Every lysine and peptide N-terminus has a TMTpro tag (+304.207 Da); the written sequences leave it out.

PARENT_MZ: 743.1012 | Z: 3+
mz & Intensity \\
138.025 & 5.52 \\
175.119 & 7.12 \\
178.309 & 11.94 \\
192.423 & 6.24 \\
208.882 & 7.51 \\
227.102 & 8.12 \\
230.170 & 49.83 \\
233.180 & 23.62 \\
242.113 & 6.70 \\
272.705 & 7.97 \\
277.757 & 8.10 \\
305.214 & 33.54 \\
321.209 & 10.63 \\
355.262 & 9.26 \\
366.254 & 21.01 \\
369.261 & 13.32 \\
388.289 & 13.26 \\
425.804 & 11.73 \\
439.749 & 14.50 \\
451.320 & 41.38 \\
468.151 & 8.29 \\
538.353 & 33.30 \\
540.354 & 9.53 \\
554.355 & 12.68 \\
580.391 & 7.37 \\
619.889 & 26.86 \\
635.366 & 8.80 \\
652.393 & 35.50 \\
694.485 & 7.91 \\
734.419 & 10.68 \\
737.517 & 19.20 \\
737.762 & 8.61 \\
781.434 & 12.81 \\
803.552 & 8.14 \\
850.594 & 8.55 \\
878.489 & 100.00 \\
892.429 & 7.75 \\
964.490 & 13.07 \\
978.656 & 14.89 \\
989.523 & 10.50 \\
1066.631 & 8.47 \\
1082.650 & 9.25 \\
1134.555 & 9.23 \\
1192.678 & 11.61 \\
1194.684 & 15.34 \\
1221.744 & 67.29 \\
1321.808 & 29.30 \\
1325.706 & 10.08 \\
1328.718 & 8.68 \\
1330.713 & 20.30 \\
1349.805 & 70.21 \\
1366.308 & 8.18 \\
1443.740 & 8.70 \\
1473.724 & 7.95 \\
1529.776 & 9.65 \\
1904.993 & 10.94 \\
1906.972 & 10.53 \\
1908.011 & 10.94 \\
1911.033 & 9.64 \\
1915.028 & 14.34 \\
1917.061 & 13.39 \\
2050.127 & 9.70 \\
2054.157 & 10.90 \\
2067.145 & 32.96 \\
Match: KIQENQPENSK (very strong, 99%)
PTMs: only the fixed ones; Monoisotopic mass: 2226.2790 Da; Precursor mass error: +1.3 ppm; Explained intensity: 50%; Bonds covered: 10 of 10; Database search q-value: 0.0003; Organism: Mus musculus; Residues whose order the peaks leave open: none
Annotation: y5 = 878.49; b6 = 1349.81; b5 = 1221.74; y1 = 451.32; y3 = 652.39; intact tag = 305.21; y2 = 538.35; a6 = 1321.81; b1 = 737.52; b3 = 978.66; y5^2+ = 439.75; b1^2+ = 369.26; y4 = 781.43; b4^2+ = 554.36; b2^2+ = 425.80; y6-NH3 = 989.52; y3-NH3 = 635.37; b2 = 850.59; internal-PE = 227.10

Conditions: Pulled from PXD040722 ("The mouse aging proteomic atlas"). Source organism: Mus musculus. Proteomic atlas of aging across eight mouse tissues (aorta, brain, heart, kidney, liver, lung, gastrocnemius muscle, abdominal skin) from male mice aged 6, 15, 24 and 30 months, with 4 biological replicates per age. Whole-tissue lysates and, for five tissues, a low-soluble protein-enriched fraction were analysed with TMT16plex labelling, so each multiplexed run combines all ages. Experimental condition: strain: C57BL/6J; genotype: wild type; mixed in run: ages 6, 15, 24 and 30 months. Protein cleavage by trypsin. The experiment used Orbitrap Fusion Lumos as its mass spectrometer.